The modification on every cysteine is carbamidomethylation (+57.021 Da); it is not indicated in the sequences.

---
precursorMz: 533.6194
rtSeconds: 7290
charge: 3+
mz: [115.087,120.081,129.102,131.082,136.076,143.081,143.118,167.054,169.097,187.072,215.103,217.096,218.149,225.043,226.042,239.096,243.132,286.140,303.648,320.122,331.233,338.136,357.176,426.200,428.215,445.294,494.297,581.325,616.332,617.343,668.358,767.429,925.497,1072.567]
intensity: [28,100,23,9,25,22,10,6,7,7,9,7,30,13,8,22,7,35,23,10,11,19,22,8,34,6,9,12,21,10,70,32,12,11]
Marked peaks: y2 +AK = 218.149; y3 +L = 331.233; y4 +Y = 494.297; y5 +S = 581.325; y6 +S = 668.358; y7 +V = 767.429; y9 +SA = 925.497; y10 +F = 1072.567; b2 +AA = 143.081; b4 +VD = 357.176; b5 +A = 428.215; y1-H2O = 129.102; a2 = 115.087; int(DA) = 187.072; int(VD) = 215.103; int(AVD) = 286.140; int(SSY-H2O) = 320.122; int(SSY) = 338.136; immonium F = 120.081; immonium Y = 136.076
Likeliest peptide: AAVDAVFSAVSSYLAK, probability 0.99
Mods: none
Elemental formula: C73H115N17O23
Theoretical neutral mass: 1597.8352 Da
Intensity explained: 77%
Backbone bonds with an ion: 11 of 15
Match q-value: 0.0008
From protein: DNA-binding protein HU (hup, Q9XB21)
Residues: 24-39
Precursor neutral mass: 1597.836 Da

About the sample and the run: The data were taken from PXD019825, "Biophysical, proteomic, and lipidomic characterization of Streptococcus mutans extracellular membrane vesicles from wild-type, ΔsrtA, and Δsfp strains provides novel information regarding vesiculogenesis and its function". The biological source of the sample is Streptococcus mutans serotype C. Sample conditions: material: cytoplasmic membrane; medium: Terleckyj defined medium; genotype: sfp deletion. The peptides come from proteins digested with trypsin. Instrument for these spectra: Q Exactive HF.